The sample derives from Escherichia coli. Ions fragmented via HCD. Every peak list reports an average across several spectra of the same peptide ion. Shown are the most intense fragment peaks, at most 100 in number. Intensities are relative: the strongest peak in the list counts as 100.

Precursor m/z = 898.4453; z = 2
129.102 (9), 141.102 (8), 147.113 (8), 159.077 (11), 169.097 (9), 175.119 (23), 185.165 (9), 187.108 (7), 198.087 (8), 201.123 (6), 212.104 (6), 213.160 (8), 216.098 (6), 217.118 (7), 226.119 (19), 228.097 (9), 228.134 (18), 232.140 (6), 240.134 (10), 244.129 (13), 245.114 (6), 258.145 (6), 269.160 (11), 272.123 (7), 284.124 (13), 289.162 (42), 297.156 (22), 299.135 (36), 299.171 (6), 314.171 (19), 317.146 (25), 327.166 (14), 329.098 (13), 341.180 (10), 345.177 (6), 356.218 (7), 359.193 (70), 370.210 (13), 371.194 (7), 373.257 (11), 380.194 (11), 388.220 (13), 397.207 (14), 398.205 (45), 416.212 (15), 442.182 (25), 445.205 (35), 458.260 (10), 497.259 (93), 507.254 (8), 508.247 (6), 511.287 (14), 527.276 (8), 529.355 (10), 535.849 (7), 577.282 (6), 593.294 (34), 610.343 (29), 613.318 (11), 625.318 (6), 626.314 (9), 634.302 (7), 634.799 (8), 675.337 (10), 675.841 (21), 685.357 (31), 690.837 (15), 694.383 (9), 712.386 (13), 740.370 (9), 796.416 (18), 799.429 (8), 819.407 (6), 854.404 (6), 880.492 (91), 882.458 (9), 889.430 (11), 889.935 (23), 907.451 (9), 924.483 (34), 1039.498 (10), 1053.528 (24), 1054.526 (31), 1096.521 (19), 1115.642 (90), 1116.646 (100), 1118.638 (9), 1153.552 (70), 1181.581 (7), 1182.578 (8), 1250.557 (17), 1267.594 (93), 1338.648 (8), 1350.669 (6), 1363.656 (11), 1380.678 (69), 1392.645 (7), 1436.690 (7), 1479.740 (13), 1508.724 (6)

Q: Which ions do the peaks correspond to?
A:
| m/z | ion |
|---|---|
| 159.077 | b2 |
| 175.119 | y1 |
| 185.165 | internal VL-CO |
| 198.087 | b3-H2O |
| 201.123 | internal TV |
| 213.160 | internal VL |
| 216.098 | b3 |
| 228.134 | internal LN |
| 232.140 | y2 |
| 240.134 | internal GTV-H2O |
| 258.145 | internal GTV |
| 289.162 | y3 |
| 299.135 | b4-H2O |
| 317.146 | b4 |
| 345.177 | internal SGTV |
| 388.220 | a5 |
| 398.205 | b5-H2O |
| 416.212 | b5 |
| 497.259 | y5 |
| 511.287 | b6-H2O |
| 577.282 | y11++ |
| 610.343 | y6 |
| 625.318 | b7-H2O |
| 626.314 | b7-NH3 |
| 634.302 | y12++ |
| 634.799 | y12++ isotope |
| 690.837 | y13++ |
| 740.370 | y14++ |
| 796.416 | y7 |
| 819.407 | y16++ |
| 854.404 | b10-H2O |
| 889.430 | prec-H2O++ |
| 889.935 | prec-NH3++ |
| 907.451 | y8-NH3 |
| 924.483 | y8 |
| 1039.498 | y9 |
| 1096.521 | y10 |
| 1153.552 | y11 |
| 1250.557 | y12-NH3 |
| 1267.594 | y12 |
| 1363.656 | y13-NH3 |
| 1380.678 | y13 |
| 1436.690 | b14 |
| 1479.740 | y14 |

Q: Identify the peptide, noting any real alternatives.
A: ASGTVLNGGDQWIHAGGR
Assignment confidence: 99%
Could also be: none close

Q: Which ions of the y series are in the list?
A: y1, y2, y3, y5, y6, y7, y8, y9, y10, y11, y12, y13, y14 and y16.

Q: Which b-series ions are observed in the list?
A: b2, b3, b4, b5 and b14.

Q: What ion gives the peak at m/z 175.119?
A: m/z 175.119 is identified as y1, representing the last residue (R), charge 1+.